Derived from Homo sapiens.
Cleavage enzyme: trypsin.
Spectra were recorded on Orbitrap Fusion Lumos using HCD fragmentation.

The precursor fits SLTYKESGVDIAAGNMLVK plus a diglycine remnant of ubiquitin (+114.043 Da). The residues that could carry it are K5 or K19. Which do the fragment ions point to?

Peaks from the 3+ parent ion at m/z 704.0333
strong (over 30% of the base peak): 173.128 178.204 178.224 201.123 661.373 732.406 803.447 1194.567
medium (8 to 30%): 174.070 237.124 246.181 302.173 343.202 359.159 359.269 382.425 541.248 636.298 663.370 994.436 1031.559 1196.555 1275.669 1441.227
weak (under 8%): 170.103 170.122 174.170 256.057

The peptide is SLTYK(gg)ESGVDIAAGNMLVK; the site is K5. K5, not K19, is consistent with y6 at 661.373, y7 at 732.406 and y8 at 803.447.

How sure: 99%
Assigned peaks:
mz,ion
246.181,y2
359.269,y3
661.373,y6
732.406,y7
803.447,y8
1031.559,y10
201.123,b2
302.173,b3
1194.567,b10
173.128,a2
359.159,int(SGVD)
636.298,int(TYK(gg)E)